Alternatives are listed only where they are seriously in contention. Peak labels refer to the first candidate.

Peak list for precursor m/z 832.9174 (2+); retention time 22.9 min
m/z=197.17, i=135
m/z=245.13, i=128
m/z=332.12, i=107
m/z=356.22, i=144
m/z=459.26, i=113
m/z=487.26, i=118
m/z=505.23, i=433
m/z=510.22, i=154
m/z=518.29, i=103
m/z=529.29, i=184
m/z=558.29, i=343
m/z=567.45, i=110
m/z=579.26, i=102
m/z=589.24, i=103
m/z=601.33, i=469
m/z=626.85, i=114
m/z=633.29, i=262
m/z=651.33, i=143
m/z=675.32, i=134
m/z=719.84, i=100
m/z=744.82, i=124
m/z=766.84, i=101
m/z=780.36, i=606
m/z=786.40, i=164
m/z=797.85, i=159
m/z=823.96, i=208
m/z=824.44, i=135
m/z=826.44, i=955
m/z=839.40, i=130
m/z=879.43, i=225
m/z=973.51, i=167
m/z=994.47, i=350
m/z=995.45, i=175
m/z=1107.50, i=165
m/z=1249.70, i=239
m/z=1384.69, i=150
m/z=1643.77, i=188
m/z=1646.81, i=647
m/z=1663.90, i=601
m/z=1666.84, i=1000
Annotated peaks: y6 at 780.36; y4 at 505.23; y8 at 994.47; b5 at 558.29; y5 at 633.29; y7 at 879.43; b7 at 786.40; b3 at 356.22; b4 at 487.26; y12^2 at 719.84
Potential peptides:
- LIEMALDVFQNSER - 0.99
Modified residues: none; Theoretical neutral mass: 1663.8240 Da; Intensity explained: 27%; Bonds covered: 9 of 13; Protein match: RNA polymerase-associated protein CTR9 (CTR9, P89105); Observed mass: 1663.820 Da; Order not fixed by the main ion series: N11-R14

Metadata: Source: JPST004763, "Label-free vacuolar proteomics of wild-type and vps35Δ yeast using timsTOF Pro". The sample originates from Saccharomyces cerevisiae. Recorded for this sample: strain: BY4741; material: isolated vacuoles; genotype: vps35 deletion; time: stationary phase. The digest was prepared with trypsin. MS used: timsTOF Pro.